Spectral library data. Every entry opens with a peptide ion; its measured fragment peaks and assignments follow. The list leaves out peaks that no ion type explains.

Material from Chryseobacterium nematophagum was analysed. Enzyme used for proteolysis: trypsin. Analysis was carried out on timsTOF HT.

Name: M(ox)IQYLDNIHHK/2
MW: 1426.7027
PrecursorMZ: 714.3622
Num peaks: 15
233.132 45 a2
261.129 37 b2
284.167 16 y2
389.185 100 b3
575.788 19 y9-NH3++
648.349 22 y5
665.343 29 b5
682.358 21 prec-CH4SO++
763.381 19 y6
876.467 54 y7
1039.525 42 y8
1144.542 30 b9
1150.554 30 y9-NH3
1151.549 32 y9-NH3 iso1
1167.593 25 y9
Certainty: very high

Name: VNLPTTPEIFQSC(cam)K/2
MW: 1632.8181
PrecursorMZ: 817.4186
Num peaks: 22
214.121 2 b2
327.202 4 b3
394.177 3 y3
522.235 3 y4
525.302 1 b5
546.263 1 y9-H2O++
608.339 6 b6-H2O
626.352 4 b6
639.334 1 internal PTTPEI
669.302 7 y5
782.387 2 y6
911.428 1 y7
1008.482 33 y8
1092.512 1 y9-NH3
1109.535 6 y9
1210.574 3 y10
1289.621 7 y11-H2O
1307.633 100 y11
1402.711 2 y12-H2O
1403.690 2 y12-NH3
1420.716 32 y12
1633.827 12 prec
Certainty: very high